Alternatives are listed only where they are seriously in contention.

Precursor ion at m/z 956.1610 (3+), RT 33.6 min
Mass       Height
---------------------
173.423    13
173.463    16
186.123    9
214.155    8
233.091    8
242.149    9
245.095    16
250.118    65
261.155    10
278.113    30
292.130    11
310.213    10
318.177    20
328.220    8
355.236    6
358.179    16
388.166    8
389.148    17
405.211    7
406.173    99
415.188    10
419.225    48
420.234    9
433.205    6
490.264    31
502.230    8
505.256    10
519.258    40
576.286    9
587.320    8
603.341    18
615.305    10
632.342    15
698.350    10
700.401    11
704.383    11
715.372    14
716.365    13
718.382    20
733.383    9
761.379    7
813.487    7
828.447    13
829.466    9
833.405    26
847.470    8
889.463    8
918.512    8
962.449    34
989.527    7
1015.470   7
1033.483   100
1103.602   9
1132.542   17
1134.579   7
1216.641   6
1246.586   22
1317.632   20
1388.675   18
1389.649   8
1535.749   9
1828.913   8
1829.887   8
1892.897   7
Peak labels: 261.16 y2; 318.18 y3; 419.23 y4; 490.26 y5; 603.34 y6; 718.38 y7; 833.41 y8; 962.45 y9; 1033.48 y10; 1132.54 y11; 1246.59 y12; 1317.63 y13; 1388.68 y14; 1535.75 y15; 1892.90 y18; 278.11 b2; 406.17 b3; 519.26 b4; 632.34 b5; 733.38 b6; 1015.47 y10-H2O; 1828.91 y18-CH4SO; 388.17 b3-H2O; 389.15 b3-NH3; 502.23 b4-NH3; 615.31 b5-NH3; 715.37 b6-H2O; 716.37 b6-NH3; 828.45 b7-H2O; 250.12 a2; 214.16 int(QL-CO); 242.15 int(QL); 245.10 int(PM[+15.9949]); 292.13 int(YQ); 355.24 int(QLL); 358.18 int(PM[+15.9949]I); 405.21 int(YQL); 576.29 int(PM[+15.9949]IFA)
Candidates:
1) NYQLLTLKPM[+15.9949]IFAANVAEDDLATGNK (0.99)
Precursor error: +1.0 ppm; Intensity explained: 78%; Backbone bonds with an ion: 20 of 25; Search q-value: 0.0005; Protein: Ribosome-binding ATPase YchF (ychF, D5RB30); Protein's organism: Fusobacterium nucleatum; Order not fixed by the main ion series: N1-Y2, L7-K8, P9-I11, N25-K26

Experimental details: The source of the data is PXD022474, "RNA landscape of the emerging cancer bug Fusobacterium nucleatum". The material is from Fusobacterium nucleatum subsp. nucleatum ATCC 23726. The study maps the RNA landscape of Fusobacterium nucleatum and tests the regulatory sRNA FoxI by proteomics. Total protein or outer membrane fractions were analysed from bacteria carrying an empty vector, a FoxI overexpression plasmid, or a plasmid expressing the mutant FoxI-3C, with a gel region of interest analysed. Experimental condition: strain: ATCC 23726. The sample was digested using trypsin. The measurements used Orbitrap Fusion as the mass spectrometer and HCD for fragmentation.